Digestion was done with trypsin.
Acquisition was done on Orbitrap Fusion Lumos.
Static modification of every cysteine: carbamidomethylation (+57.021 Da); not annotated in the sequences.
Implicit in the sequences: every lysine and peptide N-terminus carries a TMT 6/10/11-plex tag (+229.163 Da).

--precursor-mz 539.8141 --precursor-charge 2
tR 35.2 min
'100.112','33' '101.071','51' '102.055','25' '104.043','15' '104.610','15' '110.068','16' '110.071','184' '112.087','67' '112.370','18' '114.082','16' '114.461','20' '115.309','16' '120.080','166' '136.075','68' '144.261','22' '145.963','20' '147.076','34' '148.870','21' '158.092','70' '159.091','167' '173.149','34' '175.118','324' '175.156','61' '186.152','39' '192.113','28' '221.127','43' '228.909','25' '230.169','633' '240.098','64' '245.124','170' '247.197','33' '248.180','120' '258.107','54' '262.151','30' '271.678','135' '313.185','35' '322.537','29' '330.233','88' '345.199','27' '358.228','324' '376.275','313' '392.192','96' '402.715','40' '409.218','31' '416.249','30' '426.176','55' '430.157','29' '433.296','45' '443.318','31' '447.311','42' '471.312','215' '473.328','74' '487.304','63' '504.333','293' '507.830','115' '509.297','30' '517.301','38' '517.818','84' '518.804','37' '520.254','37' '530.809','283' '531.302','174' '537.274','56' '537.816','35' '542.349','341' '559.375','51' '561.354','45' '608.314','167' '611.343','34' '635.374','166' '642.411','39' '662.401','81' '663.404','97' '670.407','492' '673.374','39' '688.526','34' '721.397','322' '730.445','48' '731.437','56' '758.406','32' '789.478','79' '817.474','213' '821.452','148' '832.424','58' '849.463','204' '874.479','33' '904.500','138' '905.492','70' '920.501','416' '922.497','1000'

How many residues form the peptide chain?
A total of 7 residues.

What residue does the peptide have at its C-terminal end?
Residue: arginine (R).

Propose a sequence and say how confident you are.
QIAQFSR
How sure: 0.99

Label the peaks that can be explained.
101.071 (imm Q) | 112.087 (imm R-NH3) | 120.080 (imm F) | 158.092 (y1-NH3+) | 175.118 (y1+) | 230.169 (whole tag) | 245.124 (y2-NH3+) | 262.151 (y2+) | 313.185 (internal IAQ) | 330.233 (a1+) | 358.228 (b1+) | 392.192 (y3-NH3+) | 409.218 (y3+) | 443.318 (a2+) | 471.312 (b2+) | 520.254 (y4-NH3+) | 530.809 (p-H2O++) | 531.302 (p-NH3++) | 537.274 (y4+) | 542.349 (b3+) | 608.314 (y5+) | 642.411 (a4+) | 670.407 (b4+) | 721.397 (y6+) | 789.478 (a5+) | 817.474 (b5+) | 904.500 (b6+)

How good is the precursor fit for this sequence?
By calculation the m/z is 539.8140, which means an error of +0.2 ppm.

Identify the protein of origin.
Pyridine nucleotide-disulfide oxidoreductase domain-containing protein 2 (PYROXD2, A0ABI7YAR8), residues 147 to 153.

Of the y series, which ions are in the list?
y1, y2, y3, y4, y5 and y6.